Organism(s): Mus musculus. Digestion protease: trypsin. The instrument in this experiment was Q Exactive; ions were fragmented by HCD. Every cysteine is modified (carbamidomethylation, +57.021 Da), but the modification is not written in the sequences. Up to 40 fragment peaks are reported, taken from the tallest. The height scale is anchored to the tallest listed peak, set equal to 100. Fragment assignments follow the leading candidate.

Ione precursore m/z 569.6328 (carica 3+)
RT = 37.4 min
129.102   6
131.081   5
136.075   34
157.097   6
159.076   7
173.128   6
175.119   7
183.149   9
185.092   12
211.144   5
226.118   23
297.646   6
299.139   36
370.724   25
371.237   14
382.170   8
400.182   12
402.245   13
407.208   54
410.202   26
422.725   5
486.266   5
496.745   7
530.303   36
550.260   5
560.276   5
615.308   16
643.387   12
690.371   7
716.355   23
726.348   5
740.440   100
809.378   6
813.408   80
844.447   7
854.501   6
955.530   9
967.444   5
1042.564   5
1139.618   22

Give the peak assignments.
131.081	a2
159.076	b2
175.119	y1
370.724	y6^2
400.182	internal QPSS
402.245	y3
410.202	internal PSPQ
530.303	y4
550.260	b6-H2O
643.387	y5
740.440	y6
955.530	y8
967.444	b10
1042.564	y9
1139.618	y10

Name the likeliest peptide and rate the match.
ASPSPQPSSQPLQINR
Certainty: 0.99
Another precursor seems to contribute: YYPTEDVPR/2 at m/z 570.27, with y3 371.237, y4 486.266, y5 615.308, y6 716.355, y7 813.408